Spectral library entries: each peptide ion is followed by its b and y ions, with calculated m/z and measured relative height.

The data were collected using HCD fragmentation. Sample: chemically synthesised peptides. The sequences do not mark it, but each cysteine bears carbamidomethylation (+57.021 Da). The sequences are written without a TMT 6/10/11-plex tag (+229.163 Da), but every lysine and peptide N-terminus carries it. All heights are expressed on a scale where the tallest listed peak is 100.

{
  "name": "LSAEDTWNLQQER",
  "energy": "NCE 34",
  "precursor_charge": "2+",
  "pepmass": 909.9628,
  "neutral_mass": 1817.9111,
  "ions": {"175.119": [53.9, "y1"], "304.162": [7.7, "y2"], "343.254": [76.9, "b1"], "430.286": [38.5, "b2"], "432.220": [7.7, "y3"], "501.323": [23.1, "b3"], "560.279": [15.4, "y4"], "630.366": [30.8, "b4"], "673.363": [15.4, "y5"], "745.393": [100.0, "b5"], "787.406": [15.4, "y6"], "846.441": [38.5, "b6"], "973.485": [15.4, "y7"], "1032.520": [15.4, "b7"], "1074.533": [84.6, "y8"], "1146.563": [30.8, "b8"], "1189.560": [23.1, "y9"], "1259.647": [15.4, "b9"], "1318.602": [15.4, "y10"], "1387.706": [7.7, "b10"], "1389.639": [15.4, "y11"], "1476.671": [38.5, "y12"]}
}

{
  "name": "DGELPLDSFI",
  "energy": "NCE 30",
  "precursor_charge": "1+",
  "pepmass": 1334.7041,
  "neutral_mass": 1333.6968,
  "ions": {"345.197": [15.0, "b1"], "402.219": [3.0, "b2"], "531.261": [48.0, "b3"], "644.345": [100.0, "b4"], "691.366": [21.0, "y6"], "741.398": [7.0, "b5"], "804.450": [6.0, "y7"], "854.482": [19.0, "b6"], "969.509": [98.0, "b7"], "990.514": [2.0, "y9"], "1056.541": [19.0, "b8"], "1203.609": [19.0, "b9"]}
}

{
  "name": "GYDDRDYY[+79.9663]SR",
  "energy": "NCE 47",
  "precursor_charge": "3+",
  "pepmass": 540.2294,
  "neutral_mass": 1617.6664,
  "ions": {"175.119": [88.0, "y1"], "262.151": [37.0, "y2"], "287.192": [57.0, "b1"], "418.709": [10.0, "b5²⁺"], "450.255": [46.0, "b2"], "470.190": [32.0, "y6²⁺"], "476.222": [72.0, "b6²⁺"], "505.181": [50.0, "y3"], "527.703": [26.0, "y7²⁺"], "557.754": [11.0, "b7²⁺"], "565.282": [100.0, "b3"], "585.217": [3.0, "y8²⁺"], "668.244": [61.0, "y4"], "680.309": [36.0, "b4"], "722.785": [3.0, "b9²⁺"], "783.271": [42.0, "y5"]}
}

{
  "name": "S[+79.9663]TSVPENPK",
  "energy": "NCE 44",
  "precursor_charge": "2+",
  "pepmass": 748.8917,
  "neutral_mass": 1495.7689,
  "ions": {"376.276": [24.0, "y1"], "397.169": [8.0, "b1"], "473.328": [100.0, "y2"], "587.371": [16.0, "y3"], "716.414": [4.0, "y4"], "813.467": [33.0, "y5"], "912.535": [2.0, "y6"]}
}

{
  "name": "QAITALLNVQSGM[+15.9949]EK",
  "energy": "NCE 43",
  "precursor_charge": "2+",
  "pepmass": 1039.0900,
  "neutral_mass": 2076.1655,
  "ions": {"358.229": [100.0, "b1"], "376.276": [32.0, "y1"], "429.266": [96.0, "b2"], "505.318": [12.0, "y2"], "542.350": [41.0, "b3"], "643.398": [34.0, "b4"], "714.435": [33.0, "b5"], "827.519": [20.0, "b6"], "860.479": [5.0, "y14²⁺"], "940.603": [6.0, "b7"], "1054.646": [5.0, "b8"], "1153.714": [1.0, "b9"]}
}

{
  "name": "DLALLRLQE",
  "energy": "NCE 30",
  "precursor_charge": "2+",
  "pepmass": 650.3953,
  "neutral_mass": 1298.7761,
  "ions": {"276.119": [17.0, "y2"], "345.197": [81.0, "b1"], "456.297": [58.0, "b6²⁺"], "458.281": [22.0, "b2"], "512.839": [16.0, "b7²⁺"], "529.318": [25.0, "b3"], "576.869": [100.0, "b8²⁺"], "642.402": [75.0, "b4"], "658.388": [17.0, "y5"], "755.486": [27.0, "b5"], "771.472": [12.0, "y6"], "842.509": [36.0, "y7"], "955.594": [49.0, "y8"]}
}

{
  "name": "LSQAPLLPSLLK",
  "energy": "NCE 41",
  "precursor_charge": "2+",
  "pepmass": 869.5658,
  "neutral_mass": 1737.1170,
  "ions": {"343.254": [40.0, "b1"], "376.276": [100.0, "y1"], "430.286": [40.0, "b2"], "489.360": [32.0, "y2"], "558.345": [79.0, "b3"], "602.444": [10.0, "y3"], "629.382": [67.0, "b4"], "689.476": [8.0, "y4"], "726.435": [12.0, "b5"], "786.529": [85.0, "y5"], "839.519": [38.0, "b6"], "899.613": [14.0, "y6"], "952.603": [30.0, "b7"], "1012.697": [3.0, "y7"], "1109.750": [22.0, "y8"], "1136.688": [3.0, "b9"], "1180.787": [4.0, "y9"], "1249.772": [2.0, "b10"], "1362.856": [2.0, "b11"]}
}

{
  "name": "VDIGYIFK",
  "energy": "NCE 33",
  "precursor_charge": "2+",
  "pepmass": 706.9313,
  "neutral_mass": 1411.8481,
  "ions": {"329.239": [36.0, "b1"], "376.276": [33.0, "y1"], "444.266": [100.0, "b2"], "523.344": [39.0, "y2"], "557.350": [27.0, "b3"], "614.371": [16.0, "b4"], "636.428": [23.0, "y3"], "777.434": [26.0, "b5"], "799.492": [11.0, "y4"], "856.513": [36.0, "y5"], "890.518": [19.0, "b6"], "969.597": [31.0, "y6"], "1037.587": [8.0, "b7"], "1084.624": [25.0, "y7"]}
}

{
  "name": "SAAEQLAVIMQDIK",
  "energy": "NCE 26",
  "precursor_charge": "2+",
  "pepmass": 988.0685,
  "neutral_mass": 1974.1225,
  "ions": {"376.276": [66.7, "y1"], "489.360": [100.0, "y2"], "588.319": [33.3, "b4"], "829.462": [66.7, "b6"], "863.486": [33.3, "y5"], "900.499": [66.7, "b7"], "976.570": [66.7, "y6"], "999.567": [66.7, "b8"], "1075.638": [33.3, "y7"], "1112.651": [66.7, "b9"], "1146.675": [33.3, "y8"], "1486.777": [66.7, "b12"]}
}

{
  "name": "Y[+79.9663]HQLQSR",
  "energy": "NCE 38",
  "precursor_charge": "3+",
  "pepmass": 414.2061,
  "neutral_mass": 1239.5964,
  "ions": {"175.119": [100.0, "y1"], "262.151": [31.0, "y2"], "305.633": [55.0, "b2²⁺"], "369.662": [35.0, "b3²⁺"], "390.210": [65.0, "y3"], "473.200": [53.0, "b1"], "503.294": [59.0, "y4"], "610.259": [59.0, "b2"], "631.352": [33.0, "y5"]}
}

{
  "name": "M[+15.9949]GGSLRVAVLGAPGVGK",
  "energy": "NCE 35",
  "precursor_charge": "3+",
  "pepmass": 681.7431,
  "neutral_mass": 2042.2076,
  "ions": {"343.724": [48.0, "y5²⁺"], "376.276": [14.0, "y1"], "377.206": [4.0, "b1"], "379.242": [3.0, "y6²⁺"], "424.237": [6.0, "b6²⁺"], "433.297": [41.0, "y2"], "509.289": [3.0, "b8²⁺"], "558.823": [5.0, "b9²⁺"], "578.281": [2.0, "b4"], "589.387": [30.0, "y4"], "615.366": [5.0, "b10²⁺"], "643.876": [10.0, "b11²⁺"], "676.932": [2.0, "y12²⁺"], "679.395": [14.0, "b12²⁺"], "686.440": [100.0, "y5"], "691.365": [2.0, "b5"], "727.921": [1.0, "b13²⁺"], "733.474": [8.0, "y13²⁺"], "756.432": [4.0, "b14²⁺"], "757.477": [9.0, "y6"], "776.990": [4.0, "y14²⁺"], "805.501": [15.0, "y15²⁺"], "814.498": [29.0, "y7"], "834.012": [61.0, "y16²⁺"], "927.582": [15.0, "y8"], "1026.651": [4.0, "y9"], "1097.688": [5.0, "y10"], "1196.756": [4.0, "y11"], "1357.782": [4.0, "b12"]}
}